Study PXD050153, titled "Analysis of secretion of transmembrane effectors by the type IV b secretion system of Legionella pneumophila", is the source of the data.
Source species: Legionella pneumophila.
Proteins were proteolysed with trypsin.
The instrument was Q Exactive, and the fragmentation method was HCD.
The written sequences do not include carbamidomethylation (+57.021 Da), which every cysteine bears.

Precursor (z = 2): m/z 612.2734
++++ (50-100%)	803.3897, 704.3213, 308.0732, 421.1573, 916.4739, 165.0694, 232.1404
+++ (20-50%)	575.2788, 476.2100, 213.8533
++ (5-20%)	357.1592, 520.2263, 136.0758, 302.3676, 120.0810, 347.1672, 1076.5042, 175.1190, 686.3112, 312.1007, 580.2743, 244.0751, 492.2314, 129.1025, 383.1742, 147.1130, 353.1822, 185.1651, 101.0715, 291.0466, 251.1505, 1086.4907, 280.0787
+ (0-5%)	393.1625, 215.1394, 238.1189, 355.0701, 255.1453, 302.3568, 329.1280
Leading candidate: M[Oxidation]CLVEVEN[Deamidated]GR (confident, 99%)
PTMs: oxidation on M1 and deamidation on N8 | Calculated monoisotopic mass: 1222.5322 Da | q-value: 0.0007 | Observed mass: 1222.532 Da | Order not fixed by the main ion series: none
Ion assignments: 803.3897 -> y7, 704.3213 -> y6, 308.0732 -> b2, 421.1573 -> b3, 916.4739 -> y8, 232.1404 -> y2, 575.2788 -> y5, 476.2100 -> y4, 357.1592 -> b3-CH4SO, 520.2263 -> b4, 347.1672 -> y3, 1076.5042 -> y9, 175.1190 -> y1, 686.3112 -> y6-H2O, 580.2743 -> p-CH4SO++, 244.0751 -> b2-CH4SO, 492.2314 -> a4, 280.0787 -> a2, 393.1625 -> a3